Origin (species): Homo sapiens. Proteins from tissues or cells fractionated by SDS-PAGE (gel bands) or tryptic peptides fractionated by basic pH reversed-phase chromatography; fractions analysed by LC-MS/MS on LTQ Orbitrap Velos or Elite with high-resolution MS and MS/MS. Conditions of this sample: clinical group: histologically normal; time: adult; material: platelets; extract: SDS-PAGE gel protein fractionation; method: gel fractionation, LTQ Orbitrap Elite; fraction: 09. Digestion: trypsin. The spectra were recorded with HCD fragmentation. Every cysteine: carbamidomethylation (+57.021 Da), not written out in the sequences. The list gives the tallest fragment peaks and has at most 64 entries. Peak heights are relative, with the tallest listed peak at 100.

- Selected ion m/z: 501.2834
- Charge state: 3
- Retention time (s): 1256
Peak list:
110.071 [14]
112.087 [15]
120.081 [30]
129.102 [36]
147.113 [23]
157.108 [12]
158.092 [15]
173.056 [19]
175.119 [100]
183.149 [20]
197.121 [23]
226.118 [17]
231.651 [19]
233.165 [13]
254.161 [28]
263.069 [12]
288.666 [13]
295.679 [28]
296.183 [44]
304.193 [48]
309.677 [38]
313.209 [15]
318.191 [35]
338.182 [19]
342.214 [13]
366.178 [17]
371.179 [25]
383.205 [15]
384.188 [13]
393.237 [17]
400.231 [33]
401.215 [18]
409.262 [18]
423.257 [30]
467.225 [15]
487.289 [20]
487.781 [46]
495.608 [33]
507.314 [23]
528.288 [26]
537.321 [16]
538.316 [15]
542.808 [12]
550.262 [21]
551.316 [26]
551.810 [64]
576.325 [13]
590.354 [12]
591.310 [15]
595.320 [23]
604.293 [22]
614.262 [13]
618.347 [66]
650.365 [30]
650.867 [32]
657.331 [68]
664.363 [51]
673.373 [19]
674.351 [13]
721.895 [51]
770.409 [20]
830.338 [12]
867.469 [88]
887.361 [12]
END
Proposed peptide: RRPPQPIQ(deam)QPQR - 95%
Mods: deamidation on Q8 | Monoisotopic mass: 1500.8273 Da | Bonds covered: 9 of 11 | Species: Homo sapiens | Stretches of unproven order: P10-Q11
Interpreted peaks: 112.09 is immonium R-NH3 | 157.11 is b2(2+) | 158.09 is y1-NH3 | 175.12 is y1 | 197.12 is b3-NH3(2+) | 226.12 is internal PQ | 254.16 is b4(2+) | 296.18 is b2-NH3 | 309.68 is b5-NH3(2+) | 313.21 is b2 | 318.19 is b5(2+) | 383.21 is y3-NH3 | 393.24 is b3-NH3 | 400.23 is y3 | 423.26 is b7(2+) | 487.78 is b8(2+) | 495.61 is precursor-NH3(3+) | 507.31 is b4 | 528.29 is y4 | 542.81 is b9-H2O(2+) | 551.81 is b9(2+) | 595.32 is y10(2+) | 618.35 is b5-NH3 | 657.33 is y5 | 664.36 is b11(2+) | 673.37 is y11(2+) | 770.41 is y6 | 867.47 is y7